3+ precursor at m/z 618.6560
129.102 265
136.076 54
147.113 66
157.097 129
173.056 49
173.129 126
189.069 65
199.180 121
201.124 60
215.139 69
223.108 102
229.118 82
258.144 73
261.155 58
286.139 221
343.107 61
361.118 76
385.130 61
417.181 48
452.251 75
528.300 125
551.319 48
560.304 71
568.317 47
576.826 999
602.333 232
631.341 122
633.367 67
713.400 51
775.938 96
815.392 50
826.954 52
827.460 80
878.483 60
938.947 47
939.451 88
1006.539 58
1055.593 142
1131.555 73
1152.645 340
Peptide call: GDMGVEIPPEKVPMVQK
Match confidence: near certain
Alternative assignments: n/a
PTMs: none | Error: +1.9 ppm | Cleavages seen: 8 of 16 | From protein: Pyruvate kinase (pyk, Q99TG5) | Observed mass: 1852.946 Da
Peak labels:
147.113  y(1) +K
602.333  y(5)
1055.593  y(9)
528.300  y(9)^2+
1152.645  y(10) +P
576.826  y(10)^2+
633.367  y(11)^2+ +I
775.938  y(14)^2+ +GVE
173.056  b(2) +GD
361.118  b(4) +MG
129.102  y(1)-H2O
258.144  y(2)-NH3
568.317  y(10)-NH3^2+
343.107  b(4)-H2O
157.097  internal GV
189.069  internal MG
201.124  internal VE-CO
229.118  internal VE
286.139  internal GVE
417.181  internal MGVE
452.251  internal PPEK
551.319  internal PPEKV

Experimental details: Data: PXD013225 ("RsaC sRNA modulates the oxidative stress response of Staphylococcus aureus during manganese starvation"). The sample originates from Staphylococcus aureus. Experimental condition: material: cytoplasmic proteins; method: label-free nanoLC-MS/MS. The digest was prepared with trypsin.